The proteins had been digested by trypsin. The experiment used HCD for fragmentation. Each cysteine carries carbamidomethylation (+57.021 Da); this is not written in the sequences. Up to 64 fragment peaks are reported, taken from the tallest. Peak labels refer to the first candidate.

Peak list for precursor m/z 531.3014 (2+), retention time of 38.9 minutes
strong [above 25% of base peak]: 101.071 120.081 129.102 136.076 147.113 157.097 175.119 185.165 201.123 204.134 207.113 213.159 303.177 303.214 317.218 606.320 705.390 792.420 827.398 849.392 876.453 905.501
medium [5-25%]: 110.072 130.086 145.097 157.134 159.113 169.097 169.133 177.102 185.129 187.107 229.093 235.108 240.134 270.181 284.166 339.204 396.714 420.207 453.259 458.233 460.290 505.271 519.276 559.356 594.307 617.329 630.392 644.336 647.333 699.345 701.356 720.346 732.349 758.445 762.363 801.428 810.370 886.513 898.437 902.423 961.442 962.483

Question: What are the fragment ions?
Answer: 129.102: y1-H2O, 130.086: y1-NH3, 147.113: y1, 185.165: a2, 213.159: b2, 270.181: b3, 339.204: b4-H2O, 396.714: y7 2+, 606.320: y5, 705.390: y6, 792.420: y7

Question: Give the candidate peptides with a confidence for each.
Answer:
1) VIGSVRSESK (98%)

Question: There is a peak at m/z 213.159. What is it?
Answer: That peak, m/z 213.159, is b2: the first 2 residues (VI), charge 1+.

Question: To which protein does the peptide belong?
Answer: NAD-dependent epimerase/dehydratase domain-containing protein (CAALFM_C205560WA, Q59T49, Candida albicans), residues 34 to 43.